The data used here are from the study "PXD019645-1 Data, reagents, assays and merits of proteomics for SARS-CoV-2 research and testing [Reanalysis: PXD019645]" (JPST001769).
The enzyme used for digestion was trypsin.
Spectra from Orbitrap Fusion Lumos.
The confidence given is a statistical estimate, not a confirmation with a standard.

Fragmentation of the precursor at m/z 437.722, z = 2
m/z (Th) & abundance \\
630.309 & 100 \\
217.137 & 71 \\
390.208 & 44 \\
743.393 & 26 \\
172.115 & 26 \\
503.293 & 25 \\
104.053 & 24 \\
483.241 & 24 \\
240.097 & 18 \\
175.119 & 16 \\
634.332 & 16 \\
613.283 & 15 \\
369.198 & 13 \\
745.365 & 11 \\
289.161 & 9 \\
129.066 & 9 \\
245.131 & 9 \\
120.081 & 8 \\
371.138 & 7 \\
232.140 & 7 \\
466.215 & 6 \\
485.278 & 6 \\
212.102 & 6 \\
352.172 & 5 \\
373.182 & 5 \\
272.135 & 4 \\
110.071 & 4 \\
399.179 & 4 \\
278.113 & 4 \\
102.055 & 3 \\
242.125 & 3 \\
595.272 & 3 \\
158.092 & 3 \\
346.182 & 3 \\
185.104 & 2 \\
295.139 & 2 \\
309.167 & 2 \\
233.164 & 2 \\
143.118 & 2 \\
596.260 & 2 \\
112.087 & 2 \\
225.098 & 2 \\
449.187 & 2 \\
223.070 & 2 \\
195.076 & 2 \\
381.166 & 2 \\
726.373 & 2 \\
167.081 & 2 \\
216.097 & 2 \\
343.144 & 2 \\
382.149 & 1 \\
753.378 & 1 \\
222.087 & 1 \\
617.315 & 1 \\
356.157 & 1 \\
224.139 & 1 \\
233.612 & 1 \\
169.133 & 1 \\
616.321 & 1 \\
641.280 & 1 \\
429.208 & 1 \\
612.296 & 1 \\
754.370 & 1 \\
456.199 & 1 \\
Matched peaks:
104.053,immonium M
110.071,immonium H
112.087,immonium R-NH3
120.081,immonium F
158.092,y1-NH3+
175.119,y1+
217.137,a2+
232.140,y2+
233.612,y4-NH3++
242.125,y4++
245.131,b2+
352.172,y3-NH3+
369.198,y3+
399.179,internal FNH
429.208,prec-NH3++
456.199,internal FNHG
466.215,y4-NH3+
483.241,y4+
613.283,y5-NH3+
630.309,y5+
726.373,y6-NH3+
743.393,y6+
Peptide candidates: {"MIFNHGR": "99%"}
PTMs: none
Chemical formula: C38H59N13O9S
Matched intensity: 59%
Bond coverage: 6 of 6
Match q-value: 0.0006